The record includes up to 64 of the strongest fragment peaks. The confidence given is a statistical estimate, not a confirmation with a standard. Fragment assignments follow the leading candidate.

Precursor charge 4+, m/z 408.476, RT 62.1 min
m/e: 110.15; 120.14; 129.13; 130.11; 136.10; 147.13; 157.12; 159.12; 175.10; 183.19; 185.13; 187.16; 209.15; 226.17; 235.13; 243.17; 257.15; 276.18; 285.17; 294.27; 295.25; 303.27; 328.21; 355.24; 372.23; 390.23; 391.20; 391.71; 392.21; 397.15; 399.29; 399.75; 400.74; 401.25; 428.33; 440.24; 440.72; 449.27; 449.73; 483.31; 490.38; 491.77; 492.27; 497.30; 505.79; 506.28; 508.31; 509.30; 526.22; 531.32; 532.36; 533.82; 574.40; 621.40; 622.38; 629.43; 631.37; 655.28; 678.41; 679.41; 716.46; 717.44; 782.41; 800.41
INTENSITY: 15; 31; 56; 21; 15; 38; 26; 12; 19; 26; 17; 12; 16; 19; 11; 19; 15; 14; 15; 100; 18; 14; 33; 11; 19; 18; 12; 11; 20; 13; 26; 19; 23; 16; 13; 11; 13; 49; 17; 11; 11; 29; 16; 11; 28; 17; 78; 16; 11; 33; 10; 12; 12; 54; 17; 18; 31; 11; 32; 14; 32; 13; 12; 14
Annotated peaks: {"147.13": "y1", "294.27": "y2", "508.31": "y4", "621.40": "y5", "243.17": "b2", "372.23": "b3", "800.41": "b7", "400.74": "b7(2+)", "449.27": "b8(2+)", "505.79": "b9(2+)", "129.13": "y1-18", "276.18": "y2-18", "716.46": "y6-18", "226.17": "b2-17", "355.24": "b3-17", "526.22": "b5-17", "782.41": "b7-18", "120.14": "Imm-F", "509.30": "y4 M+1", "622.38": "y5 M+1"}
Rank 1: NKEGNKEPILVDFK, near certain, 99%
Mods: none
Molecular formula: C73H119N19O23
Intensity explained: 46%
Cleavages seen: 8 of 13
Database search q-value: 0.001
Protein: Protein SON (SON, P18583)
Protein positions: 2327-2340

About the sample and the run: Organism of origin: Homo sapiens. Proteins were proteolysed with trypsin. For these measurements the instrument was Orbitrap Fusion Lumos and fragmentation was done by HCD. Low-resolution MS/MS; allow 0.5 m/z on fragment masses.